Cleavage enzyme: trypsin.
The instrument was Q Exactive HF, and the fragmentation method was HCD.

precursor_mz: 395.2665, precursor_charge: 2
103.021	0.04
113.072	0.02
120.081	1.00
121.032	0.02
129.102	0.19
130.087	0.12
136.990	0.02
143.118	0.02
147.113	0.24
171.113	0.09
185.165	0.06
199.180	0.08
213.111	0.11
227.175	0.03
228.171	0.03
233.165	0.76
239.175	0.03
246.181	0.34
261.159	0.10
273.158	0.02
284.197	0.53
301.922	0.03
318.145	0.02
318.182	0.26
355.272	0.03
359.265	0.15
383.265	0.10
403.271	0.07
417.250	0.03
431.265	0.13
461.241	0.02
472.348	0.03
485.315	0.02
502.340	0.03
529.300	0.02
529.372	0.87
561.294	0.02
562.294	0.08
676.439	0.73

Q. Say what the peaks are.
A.
m/z 147.113: y1 +K
m/z 246.181: y2 +V
m/z 359.265: y3 +L
m/z 472.348: y4 +L
m/z 529.372: y5 +G
m/z 676.439: y6 +F
m/z 261.159: b2 +LF
m/z 318.182: b3 +G
m/z 431.265: b4 +L
m/z 129.102: y1-H2O
m/z 130.087: y1-NH3
m/z 228.171: y2-H2O
m/z 233.165: a2
m/z 403.271: a4
m/z 143.118: int(GL-CO)
m/z 171.113: int(GL)
m/z 199.180: int(LL-CO)
m/z 227.175: int(LL)
m/z 284.197: int(GLL)
m/z 383.265: int(GLLV)
m/z 120.081: immonium F

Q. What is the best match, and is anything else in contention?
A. LFGLLVK (99%)

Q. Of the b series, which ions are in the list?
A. b2, b3 and b4.